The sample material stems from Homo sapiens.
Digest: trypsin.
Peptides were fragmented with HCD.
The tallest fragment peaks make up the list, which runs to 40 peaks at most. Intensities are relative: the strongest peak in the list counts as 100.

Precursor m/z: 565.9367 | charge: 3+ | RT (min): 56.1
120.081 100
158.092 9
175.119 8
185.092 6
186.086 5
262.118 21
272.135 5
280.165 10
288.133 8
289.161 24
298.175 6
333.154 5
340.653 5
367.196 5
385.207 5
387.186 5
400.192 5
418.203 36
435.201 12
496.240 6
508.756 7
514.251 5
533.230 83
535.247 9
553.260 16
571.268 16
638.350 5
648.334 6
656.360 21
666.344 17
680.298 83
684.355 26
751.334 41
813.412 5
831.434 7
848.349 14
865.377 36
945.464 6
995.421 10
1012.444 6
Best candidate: PSLSEGLFNAFDENR
Confidence: confident, 99%
Modifications: none; Theoretical neutral mass: 1694.7900 Da; Precursor error: -1.0 ppm; Intensity explained: 92%; Protein: Ubiquitin carboxyl-terminal hydrolase 32 (USP32, Q8NFA0); Protein positions: 230-244
Peak annotations:
mz,ion
175.119,y1
289.161,y2
418.203,y3
533.230,y4
680.298,y5
340.653,y5++
751.334,y6
865.377,y7
1012.444,y8
185.092,b2
298.175,b3
385.207,b4
514.251,b5
571.268,b6
684.355,b7
945.464,b9
158.092,y1-NH3
272.135,y2-NH3
400.192,y3-H2O
848.349,y7-NH3
995.421,y8-NH3
280.165,b3-H2O
367.196,b4-H2O
496.240,b5-H2O
553.260,b6-H2O
666.344,b7-H2O
813.412,b8-H2O
656.360,a7
186.086,internal NA
262.118,internal FN
333.154,internal FNA
387.186,internal LSEG
120.081,imm F